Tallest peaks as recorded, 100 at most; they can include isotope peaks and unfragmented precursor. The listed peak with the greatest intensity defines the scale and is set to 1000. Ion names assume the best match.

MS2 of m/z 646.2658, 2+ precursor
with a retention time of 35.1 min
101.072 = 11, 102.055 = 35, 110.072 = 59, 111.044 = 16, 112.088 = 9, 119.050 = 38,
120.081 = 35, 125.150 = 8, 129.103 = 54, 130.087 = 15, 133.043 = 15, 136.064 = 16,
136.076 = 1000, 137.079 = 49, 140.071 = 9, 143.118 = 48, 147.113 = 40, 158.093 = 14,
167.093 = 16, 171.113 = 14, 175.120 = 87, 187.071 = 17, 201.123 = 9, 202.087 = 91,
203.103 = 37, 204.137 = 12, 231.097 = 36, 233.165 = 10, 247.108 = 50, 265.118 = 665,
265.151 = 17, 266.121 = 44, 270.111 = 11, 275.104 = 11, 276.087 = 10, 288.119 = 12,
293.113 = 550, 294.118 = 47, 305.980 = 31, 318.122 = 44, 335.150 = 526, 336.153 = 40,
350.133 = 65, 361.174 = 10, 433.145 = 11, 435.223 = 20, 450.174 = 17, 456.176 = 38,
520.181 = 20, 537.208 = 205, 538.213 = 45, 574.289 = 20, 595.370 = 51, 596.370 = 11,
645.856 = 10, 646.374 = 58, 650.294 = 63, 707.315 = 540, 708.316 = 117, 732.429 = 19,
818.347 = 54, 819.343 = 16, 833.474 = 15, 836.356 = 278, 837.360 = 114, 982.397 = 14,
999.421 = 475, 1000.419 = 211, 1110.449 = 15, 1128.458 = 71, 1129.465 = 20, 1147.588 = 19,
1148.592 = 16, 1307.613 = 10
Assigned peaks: 175.120 = y1, 335.150 = y2, 450.174 = y3, 537.208 = y4, 650.294 = y5, 707.315 = y6, 836.356 = y7, 999.421 = y8, 1128.458 = y9, 293.113 = b2, 456.176 = b3, 158.093 = y1-NH3, 318.122 = y2-NH3, 520.181 = y4-NH3, 818.347 = y7-H2O, 982.397 = y8-NH3, 1110.449 = y9-H2O, 275.104 = b2-H2O, 265.118 = a2, 143.118 = internal GI-CO, 171.113 = internal GI, 187.071 = internal EG, 201.123 = internal IS, 350.133 = internal YEG, 102.055 = immonium E, 112.088 = immonium R-NH3, 133.043 = immonium C(cam), 136.076 = immonium Y, 137.079 = immonium Y 13C, 266.121 = a2 13C, 294.118 = b2 13C, 336.153 = y2 13C, 538.213 = y4 13C, 708.316 = y6 13C, 819.343 = y7-H2O 13C, 837.360 = y7 13C, 1000.419 = y8 13C, 1129.465 = y9 13C
Candidate sequences: {"YEYEGISDC[Carbamidomethyl]R": 0.99}
Explained intensity: 86%
Bond coverage: 9 of 9
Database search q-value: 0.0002
Residues the ladder does not order: none

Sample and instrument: The sample analysed here came from Clostridioides difficile 630. The sample: strain: 630; material: spores; extract: total spore proteins, urea 8 M. Proteins were digested with trypsin. Instrument and fragmentation method: Q Exactive HF, HCD.